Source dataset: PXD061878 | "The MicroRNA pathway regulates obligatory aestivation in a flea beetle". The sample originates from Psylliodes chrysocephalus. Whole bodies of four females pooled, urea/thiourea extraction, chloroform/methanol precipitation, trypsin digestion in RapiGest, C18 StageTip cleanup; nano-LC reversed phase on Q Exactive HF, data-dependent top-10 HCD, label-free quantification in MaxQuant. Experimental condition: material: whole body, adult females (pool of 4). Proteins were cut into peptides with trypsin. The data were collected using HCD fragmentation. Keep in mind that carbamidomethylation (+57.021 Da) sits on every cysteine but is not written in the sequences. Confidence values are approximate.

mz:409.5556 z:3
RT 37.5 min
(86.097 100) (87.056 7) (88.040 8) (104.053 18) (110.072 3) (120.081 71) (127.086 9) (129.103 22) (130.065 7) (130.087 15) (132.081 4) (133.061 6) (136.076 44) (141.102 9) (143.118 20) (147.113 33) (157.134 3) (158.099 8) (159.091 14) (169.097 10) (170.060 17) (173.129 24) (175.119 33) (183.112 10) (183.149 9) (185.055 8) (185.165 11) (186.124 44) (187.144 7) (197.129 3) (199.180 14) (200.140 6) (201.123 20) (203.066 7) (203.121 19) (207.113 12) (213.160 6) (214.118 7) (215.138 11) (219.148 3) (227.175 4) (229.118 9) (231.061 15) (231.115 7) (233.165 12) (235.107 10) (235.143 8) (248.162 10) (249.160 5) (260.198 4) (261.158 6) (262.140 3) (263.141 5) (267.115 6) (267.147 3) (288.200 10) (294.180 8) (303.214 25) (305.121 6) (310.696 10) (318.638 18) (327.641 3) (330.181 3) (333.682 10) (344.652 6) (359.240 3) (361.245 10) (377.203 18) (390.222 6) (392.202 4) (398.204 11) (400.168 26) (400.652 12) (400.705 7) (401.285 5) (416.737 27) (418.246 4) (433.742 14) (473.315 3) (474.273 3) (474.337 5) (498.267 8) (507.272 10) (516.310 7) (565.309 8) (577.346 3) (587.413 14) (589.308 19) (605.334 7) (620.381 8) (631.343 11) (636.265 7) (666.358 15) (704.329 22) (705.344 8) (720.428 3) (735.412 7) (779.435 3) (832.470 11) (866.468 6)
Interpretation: NVFSLTFDKR
ID confidence: 99%
PTMs: none | Elemental formula: C56H87N15O16 | Precursor error: -0.4 ppm | Matched intensity: 31% | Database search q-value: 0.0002 | From protein: Lysosome-associated membrane glycoprotein 5 (PSYICH_LOCUS962, A0A9P0CIU5) | Organism: Psylliodes chrysocephalus | Observed mass: 1225.645 Da
Ions assigned: 86.097 (imm. L/I) | 87.056 (a1) | 88.040 (imm. D) | 120.081 (imm. F) | 175.119 (y1) | 186.124 (a2) | 214.118 (b2) | 303.214 (y2) | 333.682 (y5²⁺) | 390.222 (y6²⁺) | 418.246 (y3) | 433.742 (y7²⁺) | 498.267 (y8-H2O²⁺) | 507.272 (y8²⁺) | 565.309 (y4) | 666.358 (y5) | 779.435 (y6) | 866.468 (y7)